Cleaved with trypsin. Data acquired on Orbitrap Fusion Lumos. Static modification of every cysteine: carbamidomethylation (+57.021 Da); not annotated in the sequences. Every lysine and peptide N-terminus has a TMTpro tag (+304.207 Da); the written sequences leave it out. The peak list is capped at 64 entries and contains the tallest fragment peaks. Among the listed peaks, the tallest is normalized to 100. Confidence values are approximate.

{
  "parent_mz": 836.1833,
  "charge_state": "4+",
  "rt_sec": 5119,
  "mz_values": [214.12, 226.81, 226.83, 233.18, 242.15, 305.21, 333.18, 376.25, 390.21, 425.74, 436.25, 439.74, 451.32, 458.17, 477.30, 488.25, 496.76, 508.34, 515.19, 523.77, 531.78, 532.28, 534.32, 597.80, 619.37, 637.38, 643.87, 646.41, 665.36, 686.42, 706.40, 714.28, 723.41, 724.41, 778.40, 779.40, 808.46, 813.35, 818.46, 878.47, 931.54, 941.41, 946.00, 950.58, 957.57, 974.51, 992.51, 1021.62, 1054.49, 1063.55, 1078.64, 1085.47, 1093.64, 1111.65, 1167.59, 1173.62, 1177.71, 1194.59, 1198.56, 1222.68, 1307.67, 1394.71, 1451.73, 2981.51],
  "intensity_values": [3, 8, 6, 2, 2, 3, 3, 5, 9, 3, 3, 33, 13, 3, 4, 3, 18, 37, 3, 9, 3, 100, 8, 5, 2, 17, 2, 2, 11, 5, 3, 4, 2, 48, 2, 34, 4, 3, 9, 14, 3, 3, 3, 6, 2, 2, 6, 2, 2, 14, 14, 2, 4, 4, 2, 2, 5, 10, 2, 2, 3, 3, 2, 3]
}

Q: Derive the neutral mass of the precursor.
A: That works out to 3340.704 Da: (m/z − 1.00728) × 4.

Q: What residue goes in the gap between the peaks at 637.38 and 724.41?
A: A residue mass of 87.03, that of serine (S), matches the observed gap of 87.03.

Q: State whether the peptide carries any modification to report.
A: The answer is no.

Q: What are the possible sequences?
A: ATGMNVNAMLSGPMGGDQQVGALISEGK
How sure: 99%

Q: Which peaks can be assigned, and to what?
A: internal-NV 214.12, internal-GAL 242.15, tag ion 305.21, b1 376.25, y1 451.32, internal-PMGGD 458.17, b2 477.30, y2 508.34, b3 534.32, y3-H2O 619.37, y3 637.38, b4 665.36, y4-H2O 706.40, y4 724.41, b5 779.40, b6 878.47, y16 2+ 946.00, y6 950.58, y17 2+ 974.51, b7 992.51, y7 1021.62, b8 1063.55, y8 1078.64, y9 1177.71, b9 1194.59, b10 1307.67, b11 1394.71, b12 1451.73